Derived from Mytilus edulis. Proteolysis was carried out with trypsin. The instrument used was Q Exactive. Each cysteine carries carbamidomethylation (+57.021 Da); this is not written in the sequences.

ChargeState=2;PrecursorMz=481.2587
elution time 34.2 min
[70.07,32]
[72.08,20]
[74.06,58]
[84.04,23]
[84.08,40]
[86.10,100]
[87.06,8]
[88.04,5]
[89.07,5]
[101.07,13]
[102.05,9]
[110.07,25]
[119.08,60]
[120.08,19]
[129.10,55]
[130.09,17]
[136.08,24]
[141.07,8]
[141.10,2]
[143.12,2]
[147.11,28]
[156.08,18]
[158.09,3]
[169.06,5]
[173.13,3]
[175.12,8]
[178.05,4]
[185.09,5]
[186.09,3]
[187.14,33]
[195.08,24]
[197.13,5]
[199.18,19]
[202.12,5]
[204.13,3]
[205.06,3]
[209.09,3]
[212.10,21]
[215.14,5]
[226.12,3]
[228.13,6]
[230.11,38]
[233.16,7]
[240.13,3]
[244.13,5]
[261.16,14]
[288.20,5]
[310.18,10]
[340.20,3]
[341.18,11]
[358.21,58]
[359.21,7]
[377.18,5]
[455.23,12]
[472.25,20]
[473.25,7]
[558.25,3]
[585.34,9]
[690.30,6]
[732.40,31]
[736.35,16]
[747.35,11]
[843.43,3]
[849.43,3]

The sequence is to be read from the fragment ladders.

Charge 2+ and m/z 481.2587 put the neutral mass of the precursor at 960.503 Da.

y ions in order from the C-terminus, measured from water plus a proton (19.018):
y1 147.11: +128.09 = K
y2 261.16: +114.05 = N
y3 358.21: +97.05 = P
y4 472.25: +114.04 = N
y5 585.34: +113.09 = L/I
y6 732.40: +147.06 = F
MH+ - last y ion: 229.11 = perhaps Q + T (order unknown)

b-ion series, N-terminus onward, starting at 1.007 (a proton):
b2 230.11: +229.10 = perhaps Q + T (order unknown)
b3 377.18: +147.07 = F

Result: <gap 229.10>FLNPNK, incomplete where a mass is shown. Leu and Ile weigh the same, so both are written L.

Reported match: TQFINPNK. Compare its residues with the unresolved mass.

TQ accounts for the 229.10 gap (calc. 229.106).
Calculated mass 960.503 Da; observed 960.503 Da.

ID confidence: 99%
Assigned peaks:
- 147.11: y1+
- 261.16: y2+
- 358.21: y3+
- 472.25: y4+
- 585.34: y5+
- 732.40: y6+
- 230.11: b2+
- 377.18: b3+
- 129.10: y1-H2O+
- 130.09: y1-NH3+
- 244.13: y2-NH3+
- 340.20: y3-H2O+
- 341.18: y3-NH3+
- 455.23: y4-NH3+
- 843.43: y7-NH3+
- 212.10: b2-H2O+
- 74.06: a1+
- 202.12: a2+
- 228.13: internal-IN
- 70.07: P immonium
- 84.04: Q-NH3 immonium
- 84.08: K-NH3 immonium
- 86.10: L/I immonium
- 87.06: N immonium
- 101.07: Q immonium
- 120.08: F immonium